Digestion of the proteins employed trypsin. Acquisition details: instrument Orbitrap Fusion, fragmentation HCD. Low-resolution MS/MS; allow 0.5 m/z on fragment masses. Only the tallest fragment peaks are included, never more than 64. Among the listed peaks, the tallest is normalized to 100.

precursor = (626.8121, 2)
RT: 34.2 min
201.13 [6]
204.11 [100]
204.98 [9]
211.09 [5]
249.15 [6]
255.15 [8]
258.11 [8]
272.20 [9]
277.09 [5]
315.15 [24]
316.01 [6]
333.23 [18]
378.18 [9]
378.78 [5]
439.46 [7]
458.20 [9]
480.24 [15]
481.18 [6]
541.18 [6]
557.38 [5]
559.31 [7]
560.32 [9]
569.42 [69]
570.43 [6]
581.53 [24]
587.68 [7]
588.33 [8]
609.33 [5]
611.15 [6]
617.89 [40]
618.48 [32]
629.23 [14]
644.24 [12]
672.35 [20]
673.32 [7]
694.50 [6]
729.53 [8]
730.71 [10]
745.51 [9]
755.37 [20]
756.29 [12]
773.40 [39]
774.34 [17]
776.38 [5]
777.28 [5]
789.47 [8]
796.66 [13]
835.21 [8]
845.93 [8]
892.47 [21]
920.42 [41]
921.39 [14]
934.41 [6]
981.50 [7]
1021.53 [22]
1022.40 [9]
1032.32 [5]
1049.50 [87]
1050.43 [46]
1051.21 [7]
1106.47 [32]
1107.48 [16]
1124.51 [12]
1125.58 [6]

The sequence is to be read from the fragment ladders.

Precursor: m/z 626.8121; charge: 2+; neutral mass: 1251.610 Da.

y ladder from the C-terminus, baseline water + proton = 19.018:
y2 204.11: +185.09 = a mass that would fit A + N, or G + K/Q
y3 333.23: +129.12 = E
y4 480.24: +147.01 = F
y6 694.50: +214.26 = a mass that would fit D + V, or L/I + T
y(n) 981.50: +287.00 = a mass that would fit M + R, or T + W
The last y ion falls 271.12 short of MH+, which corresponds to a mass that would fit D + R

b-ion ladder, read starting at the N-terminus, from a single proton (1.007):
b2 272.20: +271.19 = a mass that would fit D + R
b(n) 458.20: +186.00 = a mass that would fit W, or A + D, or E + G, or S + V
b(n) 559.31: +101.11 = T
b(n) 672.35: +113.04 = L/I
b(n) 773.40: +101.05 = T
b(n) 920.42: +147.02 = F
b(n) 1049.50: +129.08 = E
b(n) 1106.47: +56.97 = G
Last b -> MH+ - H2O (whole peptide): 128.14 = K/Q

Combined: {271.19}{186.00}TLTFEG(K/Q). These steps give only the mass of each gap. Read L as L or I.

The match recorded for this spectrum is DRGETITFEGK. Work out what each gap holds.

The gap of 271.19 is DR, calculated 271.128.
The gap of 186.00 is GE, calculated 186.064.
Whole peptide: calculated 1251.610 Da, measured 1251.610.

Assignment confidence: very high, 99%
Peak assignments:
| m/z | ion |
|---|---|
| 204.11 | y2 |
| 1049.50 | b9 |
| 569.42 | y10 2+ |
| 1050.43 | b9 isotope |
| 920.42 | b8 |
| 617.89 | parent-H2O 2+ |
| 773.40 | b7 |
| 1106.47 | b10 |
| 315.15 | y3-H2O |
| 1021.53 | a9 |
| 892.47 | a8 |
| 672.35 | b6 |
| 755.37 | b7-H2O |
| 333.23 | y3 |
| 774.34 | b7 isotope |
| 1107.48 | b10 isotope |
| 480.24 | y4 |
| 921.39 | b8 isotope |
| 756.29 | b7-H2O isotope |
| 560.32 | y10-H2O 2+ |
| 458.20 | b4 |
| 272.20 | b2 |
| 255.15 | b2-NH3 |
| 673.32 | b6 isotope |
| 981.50 | y9 |
| 559.31 | b5 |
| 481.18 | y4 isotope |
| 694.50 | y6 |
| 541.18 | b5-H2O |